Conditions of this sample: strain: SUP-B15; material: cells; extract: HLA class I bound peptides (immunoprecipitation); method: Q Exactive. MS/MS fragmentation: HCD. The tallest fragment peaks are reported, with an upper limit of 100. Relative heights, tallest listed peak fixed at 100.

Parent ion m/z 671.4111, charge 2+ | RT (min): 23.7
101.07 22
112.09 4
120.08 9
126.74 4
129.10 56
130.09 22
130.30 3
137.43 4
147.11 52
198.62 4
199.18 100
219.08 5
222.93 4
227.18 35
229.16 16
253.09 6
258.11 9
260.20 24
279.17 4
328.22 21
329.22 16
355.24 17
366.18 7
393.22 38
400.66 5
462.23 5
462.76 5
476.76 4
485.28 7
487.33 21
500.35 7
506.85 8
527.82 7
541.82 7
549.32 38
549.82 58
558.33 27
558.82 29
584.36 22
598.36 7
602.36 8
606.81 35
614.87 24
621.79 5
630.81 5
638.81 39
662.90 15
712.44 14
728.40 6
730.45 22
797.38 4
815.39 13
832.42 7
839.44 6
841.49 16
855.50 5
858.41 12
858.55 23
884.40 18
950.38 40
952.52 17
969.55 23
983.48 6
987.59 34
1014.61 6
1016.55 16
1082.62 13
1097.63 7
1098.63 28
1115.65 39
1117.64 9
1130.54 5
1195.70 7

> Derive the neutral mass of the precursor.
Applying (m/z − 1.00728) × 2 yields 1340.808 Da.

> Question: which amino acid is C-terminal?
Residue: lysine (K).

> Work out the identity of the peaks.
101.07 → imm. Q
129.10 → y1-H2O
130.09 → y1-NH3
147.11 → y1
199.18 → a2
227.18 → b2
258.11 → int. QE
260.20 → y2
355.24 → b3
476.76 → b8-NH3++
485.28 → b8++
487.33 → y4
541.82 → b9++
549.32 → y9-H2O++
549.82 → y9-NH3++
558.33 → y9++
558.82 → y9++ isotope
598.36 → b10++
602.36 → y5
614.87 → y10++
662.90 → parent-NH3++
712.44 → y6-H2O
730.45 → y6
855.50 → b7
858.55 → y7
952.52 → b8-NH3
969.55 → b8
987.59 → y8
1082.62 → b9
1097.63 → y9-H2O
1098.63 → y9-NH3
1115.65 → y9
1195.70 → b10

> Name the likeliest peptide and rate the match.
1. LIQEKKDNLLK [99%]

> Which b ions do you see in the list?
b2, b3, b7, b8, b9 and b10.

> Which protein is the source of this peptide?
Kinetochore protein Spc25 (SPC25, Q9HBM1), residues 74 to 84.